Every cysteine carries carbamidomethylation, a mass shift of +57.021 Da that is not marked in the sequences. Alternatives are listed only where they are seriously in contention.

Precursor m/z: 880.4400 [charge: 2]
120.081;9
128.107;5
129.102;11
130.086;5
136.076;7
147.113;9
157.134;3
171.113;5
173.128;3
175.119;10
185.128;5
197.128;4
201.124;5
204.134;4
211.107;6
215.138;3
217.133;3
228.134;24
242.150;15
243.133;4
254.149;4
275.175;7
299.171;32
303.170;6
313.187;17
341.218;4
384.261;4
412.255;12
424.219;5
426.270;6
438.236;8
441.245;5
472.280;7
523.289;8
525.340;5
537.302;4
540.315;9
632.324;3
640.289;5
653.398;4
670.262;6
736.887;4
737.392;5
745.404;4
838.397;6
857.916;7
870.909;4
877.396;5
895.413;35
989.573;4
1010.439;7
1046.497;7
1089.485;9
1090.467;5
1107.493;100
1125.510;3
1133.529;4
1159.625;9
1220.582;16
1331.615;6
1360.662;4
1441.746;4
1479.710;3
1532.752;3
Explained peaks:
mz,ion
1107.49,y11
895.41,y9
299.17,b3
228.13,b2
313.19,internal QAL
1220.58,y12
242.15,internal LQ
412.26,b4
129.10,y1-H2O
120.08,Imm-F
147.11,y1
540.32,b5
1089.49,y11-H2O
438.24,y4
523.29,b5-NH3
1010.44,y10
1331.62,y13-NH3
211.11,b2-NH3
426.27,internal ALQI
838.40,y8
130.09,y1-NH3
441.25,internal QALQ
185.13,internal AL
877.40,y9-H2O
640.29,y6
1090.47,y11-NH3
653.40,b6
384.26,a4
157.13,internal AL-CO
1532.75,y15
First choice: VQALQIPDGPTSDSGFK (secure)
Modifications: none; Formula: C77H122N20O27; Share of listed intensity explained: 70%; Bonds covered: 11 of 16; Protein's organism: Homo sapiens; Measured neutral mass: 1758.865 Da; Residues the ladder does not order: V1-Q2, P10-T11, S12-D13, S14-F16

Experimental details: Organism of origin: Homo sapiens. Peptide fragmentation: HCD.